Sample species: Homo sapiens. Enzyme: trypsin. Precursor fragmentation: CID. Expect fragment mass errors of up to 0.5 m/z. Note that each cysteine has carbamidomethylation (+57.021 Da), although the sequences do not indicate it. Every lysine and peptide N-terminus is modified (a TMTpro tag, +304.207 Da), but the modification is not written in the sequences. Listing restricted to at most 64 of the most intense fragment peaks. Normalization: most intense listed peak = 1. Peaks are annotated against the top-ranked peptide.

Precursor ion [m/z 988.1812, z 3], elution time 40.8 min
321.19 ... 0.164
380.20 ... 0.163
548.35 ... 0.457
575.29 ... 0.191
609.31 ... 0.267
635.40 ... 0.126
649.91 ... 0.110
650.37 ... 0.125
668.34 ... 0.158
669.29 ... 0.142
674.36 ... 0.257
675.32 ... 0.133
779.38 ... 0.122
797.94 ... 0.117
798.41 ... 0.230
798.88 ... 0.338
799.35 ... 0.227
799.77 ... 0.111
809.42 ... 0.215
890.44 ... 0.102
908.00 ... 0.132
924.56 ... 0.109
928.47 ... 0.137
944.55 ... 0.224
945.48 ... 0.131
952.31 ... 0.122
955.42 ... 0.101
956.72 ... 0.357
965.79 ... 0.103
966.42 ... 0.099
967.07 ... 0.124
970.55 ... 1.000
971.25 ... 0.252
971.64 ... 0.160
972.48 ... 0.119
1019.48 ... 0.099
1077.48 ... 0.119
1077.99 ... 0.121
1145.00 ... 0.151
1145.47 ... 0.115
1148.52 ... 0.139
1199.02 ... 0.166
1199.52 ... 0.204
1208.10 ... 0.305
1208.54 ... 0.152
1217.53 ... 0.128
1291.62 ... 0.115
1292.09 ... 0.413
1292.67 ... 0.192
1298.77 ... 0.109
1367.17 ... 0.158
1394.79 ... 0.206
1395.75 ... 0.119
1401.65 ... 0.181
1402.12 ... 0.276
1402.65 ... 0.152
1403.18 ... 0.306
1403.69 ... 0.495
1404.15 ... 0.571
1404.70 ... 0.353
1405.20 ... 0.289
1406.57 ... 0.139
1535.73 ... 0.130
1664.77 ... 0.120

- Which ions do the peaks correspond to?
  548.35 = y(2) +PK, 635.40 = y(3) +S, 809.42 = y(5) +SS, 1298.77 = y(7) +GK, 649.91 = y(7)++, 779.38 = y(9)++ +EE, 908.00 = y(11)++ +EE, 1145.00 = y(15)++, 575.29 = b(3) +AQA, 674.36 = b(4) +V, 890.44 = b(6) +SE, 1019.48 = b(7) +E, 1148.52 = b(8) +E, 1406.57 = b(10) +EE, 1535.73 = b(11) +E, 1664.77 = b(12) +E, 1077.99 = b(14)++ +GK, 1208.10 = b(17)++ +SSS, 1199.02 = b(17)-H2O++, 675.32 = b(4) iso1

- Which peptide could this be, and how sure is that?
  AQAVSEEEEEEEGKSSSPK - high, 99%

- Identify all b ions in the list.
  b3, b4, b6, b7, b8, b10, b11, b12, b14 and b17.

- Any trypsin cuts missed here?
  The number of missed sites is 1: after K14.

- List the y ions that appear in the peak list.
  y2, y3, y5, y7, y9, y11 and y15.